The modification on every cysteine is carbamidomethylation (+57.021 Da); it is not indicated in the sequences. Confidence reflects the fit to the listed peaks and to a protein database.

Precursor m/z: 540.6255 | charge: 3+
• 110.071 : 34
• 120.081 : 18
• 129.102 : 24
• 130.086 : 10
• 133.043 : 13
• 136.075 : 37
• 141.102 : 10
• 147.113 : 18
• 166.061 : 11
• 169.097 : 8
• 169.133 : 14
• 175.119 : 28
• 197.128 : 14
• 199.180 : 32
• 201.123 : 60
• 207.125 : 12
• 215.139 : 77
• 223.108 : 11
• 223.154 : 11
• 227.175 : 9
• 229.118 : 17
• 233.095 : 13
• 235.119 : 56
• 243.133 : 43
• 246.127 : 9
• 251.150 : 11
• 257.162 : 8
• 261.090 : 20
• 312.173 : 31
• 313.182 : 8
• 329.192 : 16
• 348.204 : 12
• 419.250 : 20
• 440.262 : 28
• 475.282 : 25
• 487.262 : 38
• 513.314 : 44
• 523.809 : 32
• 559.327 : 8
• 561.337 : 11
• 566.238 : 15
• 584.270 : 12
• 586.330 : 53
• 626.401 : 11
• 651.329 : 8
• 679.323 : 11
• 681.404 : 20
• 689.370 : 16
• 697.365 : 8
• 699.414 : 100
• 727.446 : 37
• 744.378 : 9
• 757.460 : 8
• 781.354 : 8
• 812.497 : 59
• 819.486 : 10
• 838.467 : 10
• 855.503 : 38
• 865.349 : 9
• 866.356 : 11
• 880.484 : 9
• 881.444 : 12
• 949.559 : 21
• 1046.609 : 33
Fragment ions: y1 at 175.119, y3 at 329.192, y5 at 487.262, y6 at 586.330, y7 at 699.414, y8 at 812.497, y9 at 949.559, y9^2 at 475.282, y10 at 1046.609, y10^2 at 523.809, y11^2 at 559.327, y13^2 at 689.370, b2 at 243.133, y7-H2O at 681.404, a2 at 215.139, int. AP-CO at 141.102, int. AP at 169.097, int. II-CO at 199.180, int. PH-CO at 207.125, int. HI-CO at 223.154, int. II at 227.175, int. Q[Deamidated]M-CO at 233.095, int. PH at 235.119, int. HI at 251.150, int. Q[Deamidated]M at 261.090, int. PHI at 348.204, Imm-H at 110.071
Best match: LQ[Deamidated]MEAPHIIVGTPGR
Estimated confidence: 0.98
Other contenders: n/a
Chemical formula: C71H118N20O21S
Monoisotopic mass: 1618.8501 Da
Intensity explained: 56%
Cleavages seen: 10 of 14
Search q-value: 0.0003
From protein: Eukaryotic initiation factor 4A-I (Eif4a1, P60843)
Location: 147-161
Organism: Mus musculus

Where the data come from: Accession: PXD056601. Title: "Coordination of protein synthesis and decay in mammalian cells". Source species: Mus musculus. The protein sample was treated with trypsin for digestion. Instrument: Orbitrap Exploris 480; fragmentation: HCD.